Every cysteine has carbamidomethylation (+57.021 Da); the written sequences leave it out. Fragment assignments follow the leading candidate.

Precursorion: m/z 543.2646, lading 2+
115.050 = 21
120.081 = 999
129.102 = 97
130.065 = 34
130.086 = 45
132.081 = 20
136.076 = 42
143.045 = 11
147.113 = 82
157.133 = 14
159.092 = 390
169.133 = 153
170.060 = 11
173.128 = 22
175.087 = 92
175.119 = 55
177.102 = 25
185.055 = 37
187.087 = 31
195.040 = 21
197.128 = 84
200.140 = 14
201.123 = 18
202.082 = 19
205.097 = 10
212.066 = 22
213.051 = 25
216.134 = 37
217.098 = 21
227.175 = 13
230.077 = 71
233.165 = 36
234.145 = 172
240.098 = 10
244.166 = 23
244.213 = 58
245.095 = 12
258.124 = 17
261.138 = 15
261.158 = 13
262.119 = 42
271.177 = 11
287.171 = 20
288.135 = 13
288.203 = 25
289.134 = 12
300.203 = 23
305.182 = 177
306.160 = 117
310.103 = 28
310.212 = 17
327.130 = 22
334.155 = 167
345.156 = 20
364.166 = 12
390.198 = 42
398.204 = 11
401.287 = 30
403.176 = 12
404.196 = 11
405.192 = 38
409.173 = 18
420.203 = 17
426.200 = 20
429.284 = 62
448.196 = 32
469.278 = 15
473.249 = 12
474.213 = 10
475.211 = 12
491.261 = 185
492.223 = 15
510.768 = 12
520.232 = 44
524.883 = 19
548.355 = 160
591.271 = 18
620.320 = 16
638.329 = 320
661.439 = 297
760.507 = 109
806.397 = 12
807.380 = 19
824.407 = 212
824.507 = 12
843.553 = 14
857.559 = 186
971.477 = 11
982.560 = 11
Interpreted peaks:
120.081  immonium F
159.092  immonium W
638.329  y5
824.407  y6
491.261  y4
305.182  y3
234.145  y2
334.155  internal FW
306.160  internal FW-CO
129.102  y1-H2O
147.113  y1
130.086  y1-NH3
520.232  internal WFW
262.119  b3
405.192  internal FWA
216.134  y2-H2O
448.196  b4
177.102  internal GF-CO
115.050  b2
287.171  y3-H2O
345.156  internal WAS
807.380  y6-NH3
591.271  internal WFWA
420.203  a4
258.124  internal WA
620.320  y5-H2O
492.223  internal FWAS
806.397  y6-H2O
473.249  y4-H2O
971.477  y7
404.196  y6-NH3^2
205.097  internal GF
Peptide call: GGFWFWASK
Match confidence: very high
PTMs: none
Chemical formula: C56H68N12O11
Intensity explained: 61%
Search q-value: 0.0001
Precursor neutral mass: 1084.515 Da

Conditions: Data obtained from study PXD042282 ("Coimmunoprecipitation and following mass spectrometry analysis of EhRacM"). In terms of species, the sample is from Entamoeba histolytica HM-1:IMSS. Conditions of this sample: strain: HM-1:IMSS; material: trophozoites; genotype: empty vector (pEhEx-HA mock); treatment: DSP crosslinking; medium: BIS medium; extract: anti-HA co-immunoprecipitation eluate. Proteolysis: trypsin. Source instrument: Orbitrap Fusion Lumos.